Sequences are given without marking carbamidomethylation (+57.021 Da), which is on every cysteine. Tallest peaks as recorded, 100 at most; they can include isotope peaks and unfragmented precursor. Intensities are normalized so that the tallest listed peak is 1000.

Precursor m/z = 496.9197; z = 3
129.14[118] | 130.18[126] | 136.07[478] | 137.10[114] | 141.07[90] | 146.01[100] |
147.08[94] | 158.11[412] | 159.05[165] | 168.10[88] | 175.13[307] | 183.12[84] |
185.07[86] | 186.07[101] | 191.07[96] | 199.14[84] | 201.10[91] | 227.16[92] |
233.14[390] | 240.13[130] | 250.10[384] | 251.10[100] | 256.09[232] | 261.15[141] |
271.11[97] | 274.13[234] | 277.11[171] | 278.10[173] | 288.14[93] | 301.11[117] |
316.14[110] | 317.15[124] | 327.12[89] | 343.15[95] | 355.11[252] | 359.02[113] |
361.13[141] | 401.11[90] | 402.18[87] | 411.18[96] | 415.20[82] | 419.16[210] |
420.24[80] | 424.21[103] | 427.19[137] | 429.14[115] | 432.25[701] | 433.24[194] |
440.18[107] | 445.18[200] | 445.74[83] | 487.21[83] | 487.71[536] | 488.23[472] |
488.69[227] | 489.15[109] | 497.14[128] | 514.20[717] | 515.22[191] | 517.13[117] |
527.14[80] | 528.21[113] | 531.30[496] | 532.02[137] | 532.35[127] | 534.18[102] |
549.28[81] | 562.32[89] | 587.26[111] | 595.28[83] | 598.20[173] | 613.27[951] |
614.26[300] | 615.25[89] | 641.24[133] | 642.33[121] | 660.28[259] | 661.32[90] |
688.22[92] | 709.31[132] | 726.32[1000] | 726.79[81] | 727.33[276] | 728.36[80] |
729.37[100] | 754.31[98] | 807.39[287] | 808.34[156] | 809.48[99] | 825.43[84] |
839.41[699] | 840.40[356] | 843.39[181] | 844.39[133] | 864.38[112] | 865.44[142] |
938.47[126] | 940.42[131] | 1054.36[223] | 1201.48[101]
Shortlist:
  NYDGTVIIVSHDR 99%
Cleavages seen: 9 of 12 | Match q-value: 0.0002 | Source protein: ABC transporter related (Tery_3394, Q10Z29) | Species: Trichodesmium erythraeum | Precursor neutral mass: 1487.737 Da | Residues the ladder does not order: N1-Y2, G4-T5, H11-D12
Peak annotations: 136.07 -> Y immonium; 175.13 -> y1; 250.10 -> a2; 278.10 -> b2; 427.19 -> y3; 488.23 -> b9(2+); 514.20 -> y4; 515.22 -> y4 13C; 532.02 -> b10(2+); 534.18 -> b5-17; 549.28 -> y10(2+); 595.28 -> y5-18; 613.27 -> y5; 614.26 -> y5 13C; 726.32 -> y6; 839.41 -> y7; 840.40 -> y7 13C; 938.47 -> y8

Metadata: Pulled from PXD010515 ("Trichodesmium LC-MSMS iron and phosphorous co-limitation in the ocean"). Derived from Trichodesmium erythraeum IMS101. The sample: strain: IMS101. The digest was prepared with trypsin. The data come from Orbitrap Fusion. MS2 resolution: low (0.5 m/z tolerance).